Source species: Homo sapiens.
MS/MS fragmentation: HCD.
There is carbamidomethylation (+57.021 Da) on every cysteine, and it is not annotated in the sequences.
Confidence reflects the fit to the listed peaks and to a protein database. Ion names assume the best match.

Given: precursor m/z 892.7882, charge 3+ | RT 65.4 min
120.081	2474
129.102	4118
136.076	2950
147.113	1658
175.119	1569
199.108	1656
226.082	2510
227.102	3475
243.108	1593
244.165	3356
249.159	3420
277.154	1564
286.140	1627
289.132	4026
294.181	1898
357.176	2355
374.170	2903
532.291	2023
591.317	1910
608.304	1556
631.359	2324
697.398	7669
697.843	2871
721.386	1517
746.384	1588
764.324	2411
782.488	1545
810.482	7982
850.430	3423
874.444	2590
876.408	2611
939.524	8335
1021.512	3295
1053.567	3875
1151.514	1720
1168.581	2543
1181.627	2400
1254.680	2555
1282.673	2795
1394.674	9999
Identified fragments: [(147.11, "y1 +K"), (244.17, "y2 +P"), (532.29, "y4 +CK"), (631.36, "y5 +V"), (746.38, "y6 +D"), (874.44, "y7 +Q"), (1021.51, "y8 +F"), (1168.58, "y9 +F"), (1394.67, "y11 +PE"), (697.84, "y11++"), (697.40, "b6"), (810.48, "b7 +L"), (939.52, "b8 +E"), (1053.57, "b9 +N"), (1181.63, "b10 +Q"), (591.32, "b10++"), (1282.67, "b11 +T"), (129.10, "y1-H2O"), (782.49, "a7"), (1254.68, "a11"), (199.11, "internal TP"), (227.10, "internal PE"), (243.11, "internal NQ"), (286.14, "internal DGL"), (289.13, "internal CK"), (357.18, "internal LEN"), (374.17, "internal PEF"), (764.32, "internal PEFFQD"), (120.08, "imm(F)")]
Hits:
- [Carbamyl]-VLRDGLLENQTPEFFQDVCKPK, 0.99
Mods: carbamylation on the N-terminus
Calculated mass: 2675.3377 Da
Precursor mass error: +1.9 ppm
Intensity explained: 80%
Source protein: Fatty acid synthase (FASN, P49327)
Residues: 1974-1995
Organism: Homo sapiens
Observed mass: 2675.343 Da